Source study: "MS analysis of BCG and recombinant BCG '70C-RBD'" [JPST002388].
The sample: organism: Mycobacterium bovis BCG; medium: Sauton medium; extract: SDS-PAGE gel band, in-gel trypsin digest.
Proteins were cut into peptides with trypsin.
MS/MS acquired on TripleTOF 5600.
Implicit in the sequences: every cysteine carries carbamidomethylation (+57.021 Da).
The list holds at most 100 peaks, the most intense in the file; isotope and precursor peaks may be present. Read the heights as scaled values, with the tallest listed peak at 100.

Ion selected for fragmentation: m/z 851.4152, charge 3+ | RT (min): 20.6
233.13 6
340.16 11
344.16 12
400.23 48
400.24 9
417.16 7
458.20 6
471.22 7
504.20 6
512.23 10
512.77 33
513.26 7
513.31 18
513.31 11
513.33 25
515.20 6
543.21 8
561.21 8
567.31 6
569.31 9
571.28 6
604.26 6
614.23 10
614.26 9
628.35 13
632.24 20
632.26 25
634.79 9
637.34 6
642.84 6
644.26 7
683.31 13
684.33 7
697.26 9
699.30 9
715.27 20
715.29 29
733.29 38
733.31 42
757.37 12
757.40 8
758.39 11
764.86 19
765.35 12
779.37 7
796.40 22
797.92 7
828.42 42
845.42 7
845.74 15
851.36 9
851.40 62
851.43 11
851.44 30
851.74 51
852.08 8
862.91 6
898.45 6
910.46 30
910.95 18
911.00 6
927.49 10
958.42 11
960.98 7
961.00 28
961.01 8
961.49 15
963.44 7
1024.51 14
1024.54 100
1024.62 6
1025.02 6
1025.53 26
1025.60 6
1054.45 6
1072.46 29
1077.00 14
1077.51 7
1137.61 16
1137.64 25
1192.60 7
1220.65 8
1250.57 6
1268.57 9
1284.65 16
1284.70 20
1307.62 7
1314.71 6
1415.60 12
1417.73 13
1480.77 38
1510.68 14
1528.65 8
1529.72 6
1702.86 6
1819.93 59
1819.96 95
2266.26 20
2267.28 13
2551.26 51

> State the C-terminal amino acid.
R = arginine.

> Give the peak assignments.
| m/z | ion |
|---|---|
| 400.23 | y4 |
| 513.31 | y5 |
| 628.35 | y6 |
| 828.42 | y8 |
| 927.49 | y9 |
| 1024.54 | y10 |
| 512.77 | y10(2+) |
| 1137.64 | y11 |
| 569.31 | y11(2+) |
| 1284.65 | y12 |
| 642.84 | y12(2+) |
| 1480.77 | y14 |
| 797.92 | y15(2+) |
| 1819.93 | y17 |
| 910.46 | y17(2+) |
| 961.00 | y18(2+) |
| 1025.02 | y20(2+) |
| 417.16 | b4 |
| 504.20 | b5 |
| 561.21 | b6 |
| 632.26 | b7 |
| 733.31 | b8 |
| 958.42 | b10 |
| 1072.46 | b11 |
| 1268.57 | b13 |
| 1415.60 | b14 |
| 543.21 | b6-H2O |
| 614.23 | b7-H2O |
| 715.29 | b8-H2O |
| 1054.45 | b11-H2O |
| 1250.57 | b13-H2O |
| 1510.68 | b15-H2O |
| 604.26 | a7 |
| 845.42 | parent-H2O(3+) |
| 845.74 | parent-NH3(3+) |
| 512.23 | int. PVAED |
| 910.95 | y17(2+) 13C |
| 961.49 | y18(2+) 13C |

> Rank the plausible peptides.
AEDTSGATPQNPVM(+15.99)LPVAEDIPAGR
Certainty: very high

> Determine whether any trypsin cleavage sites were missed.
None present.

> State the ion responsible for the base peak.
m/z 1024.54 is due to y10, that is, the last 10 residues (PVAEDIPAGR), charge 1+.

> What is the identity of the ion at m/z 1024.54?
That's y10 at m/z 1024.54, in other words the last 10 residues (PVAEDIPAGR), charge 1+.

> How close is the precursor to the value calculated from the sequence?
We calculate m/z 851.4148, so the error is +0.5 ppm.